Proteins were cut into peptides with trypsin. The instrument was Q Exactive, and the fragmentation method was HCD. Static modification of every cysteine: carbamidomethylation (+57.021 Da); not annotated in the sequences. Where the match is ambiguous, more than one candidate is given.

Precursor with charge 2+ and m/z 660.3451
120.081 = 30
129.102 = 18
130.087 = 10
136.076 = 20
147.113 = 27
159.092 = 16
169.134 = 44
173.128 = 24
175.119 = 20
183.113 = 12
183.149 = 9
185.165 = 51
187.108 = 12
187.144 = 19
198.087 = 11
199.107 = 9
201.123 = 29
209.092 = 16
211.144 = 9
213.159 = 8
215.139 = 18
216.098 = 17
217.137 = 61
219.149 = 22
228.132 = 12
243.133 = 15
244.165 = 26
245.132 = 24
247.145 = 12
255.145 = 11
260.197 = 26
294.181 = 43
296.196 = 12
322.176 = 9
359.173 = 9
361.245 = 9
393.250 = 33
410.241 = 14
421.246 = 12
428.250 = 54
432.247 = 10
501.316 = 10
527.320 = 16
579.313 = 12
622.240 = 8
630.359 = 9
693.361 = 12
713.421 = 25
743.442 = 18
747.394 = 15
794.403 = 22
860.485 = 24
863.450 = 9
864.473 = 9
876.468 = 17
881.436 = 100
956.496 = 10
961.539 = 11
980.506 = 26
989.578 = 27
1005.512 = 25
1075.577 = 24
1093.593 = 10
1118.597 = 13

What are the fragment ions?
147.113	y1 +K
260.197	y2 +L
432.247	y4 +GD
579.313	y5 +F
693.361	y6 +N
794.403	y7 +T
881.436	y8 +S
980.506	y9 +V
1093.593	y10 +L
129.102	y1-H2O
130.087	y1-NH3
1075.577	y10-H2O
209.092	b2-H2O
322.176	b3-H2O
421.246	b4-H2O
199.107	a2
120.081	imm F

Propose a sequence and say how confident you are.
#1 EPLVSTNFGDLK [99%]
Another precursor seems to contribute: IMNTFSVVPSPK [z=2] - y2 244.165, b2 245.132, b3 359.173, y4 428.250, y5 527.320, y7 713.421, y8 860.485, y9 961.539